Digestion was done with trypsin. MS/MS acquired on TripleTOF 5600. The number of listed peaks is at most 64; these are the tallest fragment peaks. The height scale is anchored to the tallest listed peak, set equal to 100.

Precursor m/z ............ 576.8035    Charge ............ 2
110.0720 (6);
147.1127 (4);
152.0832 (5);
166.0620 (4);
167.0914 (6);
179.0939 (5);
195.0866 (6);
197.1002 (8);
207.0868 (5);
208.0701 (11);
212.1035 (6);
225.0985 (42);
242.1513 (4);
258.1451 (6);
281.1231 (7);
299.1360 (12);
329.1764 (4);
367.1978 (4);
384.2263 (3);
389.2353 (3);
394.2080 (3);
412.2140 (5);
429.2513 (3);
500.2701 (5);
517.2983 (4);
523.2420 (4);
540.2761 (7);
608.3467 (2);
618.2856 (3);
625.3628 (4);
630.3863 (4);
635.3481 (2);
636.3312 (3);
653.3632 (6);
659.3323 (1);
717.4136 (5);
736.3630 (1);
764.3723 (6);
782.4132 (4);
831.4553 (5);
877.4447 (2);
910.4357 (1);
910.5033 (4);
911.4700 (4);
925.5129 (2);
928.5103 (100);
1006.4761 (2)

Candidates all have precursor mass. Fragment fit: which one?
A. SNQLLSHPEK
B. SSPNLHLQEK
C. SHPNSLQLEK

C
Series b and y, matched ions: 3 for A, 5 for B and 10 for C.

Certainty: 0.99
Interpreted peaks:
147.1127 → y1
389.2353 → y3
517.2983 → y4
630.3863 → y5
717.4136 → y6
831.4553 → y7
928.5103 → y8
225.0985 → b2
764.3723 → b7
877.4447 → b8
258.1451 → y2-H2O
500.2701 → y4-NH3
910.5033 → y8-H2O
207.0868 → b2-H2O
197.1002 → a2
212.1035 → int PN
242.1513 → int LQ
281.1231 → int PNS-H2O
299.1360 → int PNS
540.2761 → int PNSLQ
653.3632 → int PNSLQL
110.0720 → imm(H)